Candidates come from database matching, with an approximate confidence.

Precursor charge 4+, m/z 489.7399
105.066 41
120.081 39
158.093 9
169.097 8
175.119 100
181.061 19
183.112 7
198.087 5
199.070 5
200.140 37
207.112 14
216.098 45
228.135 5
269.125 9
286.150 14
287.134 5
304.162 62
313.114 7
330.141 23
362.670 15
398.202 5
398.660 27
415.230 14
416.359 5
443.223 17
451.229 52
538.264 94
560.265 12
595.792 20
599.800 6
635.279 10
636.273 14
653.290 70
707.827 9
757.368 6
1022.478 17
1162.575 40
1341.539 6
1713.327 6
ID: SQNIVTDLLPALDSFER, carrying a calcium ion in place of two protons (+37.947 Da) at an undetermined site [probable, 90%]
Marked peaks:
y1: 175.119
y2: 304.162
y3: 451.229
y4: 538.264
y5: 653.290
y12^2: 707.827
y13^2: 757.368
b2: 216.098
b3: 330.141
b4: 443.223
b9: 1022.478
y1-NH3: 158.093
y2-H2O: 286.150
y2-NH3: 287.134
y5-H2O: 635.279
b2-H2O: 198.087
b2-NH3: 199.070
b3-NH3: 313.114
a4: 415.230
internal PA: 169.097
internal NI-CO: 200.140
internal NI: 228.135
imm. F: 120.081

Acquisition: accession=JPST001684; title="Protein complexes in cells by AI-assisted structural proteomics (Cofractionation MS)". The biological source of the sample is Bacillus subtilis subsp. subtilis str. 168. Sample details: strain: 168. The protease here was trypsin. Analysis was carried out on Q Exactive.